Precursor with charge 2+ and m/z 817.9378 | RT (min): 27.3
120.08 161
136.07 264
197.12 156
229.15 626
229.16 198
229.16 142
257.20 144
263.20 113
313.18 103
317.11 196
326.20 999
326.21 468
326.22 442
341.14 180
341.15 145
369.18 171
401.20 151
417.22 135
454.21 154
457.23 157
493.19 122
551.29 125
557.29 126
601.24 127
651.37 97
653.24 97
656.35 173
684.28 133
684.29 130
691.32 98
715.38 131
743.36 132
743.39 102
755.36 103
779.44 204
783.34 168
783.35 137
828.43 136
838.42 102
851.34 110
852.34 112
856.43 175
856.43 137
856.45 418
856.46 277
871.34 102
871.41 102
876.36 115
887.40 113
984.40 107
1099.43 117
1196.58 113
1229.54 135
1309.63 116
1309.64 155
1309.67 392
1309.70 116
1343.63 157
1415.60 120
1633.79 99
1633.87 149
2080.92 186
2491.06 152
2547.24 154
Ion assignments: {"229.16": "y2", "326.21": "y3", "779.44": "y7", "557.29": "b5", "743.36": "b7", "856.45": "b8", "1196.58": "b11", "1309.67": "b12", "838.42": "b8-H2O", "743.39": "b14-H2O(2+)"}
Peptide matches:
1. AEVEKDAIPENLPPL 0.90
Modifications: none | Mass error: +2.9 ppm | Matched intensity: 20% | Cleavages seen: 6 of 14 | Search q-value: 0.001 | From protein: Albumin (ALB, P02769) | Protein's organism: Bos taurus | Precursor neutral mass: 1633.861 Da | Residues whose order the peaks leave open: A1-K5, D6-A7, P9-N11, P14-L15

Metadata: Sample organism: Homo sapiens. Experimental condition: run type: fraction series; strain: IHW09031; material: HLA-homozygous B lymphoblastoid cells; medium: RPMI with 15% fetal bovine serum and sodium pyruvate; extract: HLA-DQ-bound peptides (SPVL3 antibody affinity eluate); fraction: RP-HPLC fraction 22. These peptides were analyzed without prior protease digestion. Instrument for these spectra: TripleTOF 5600.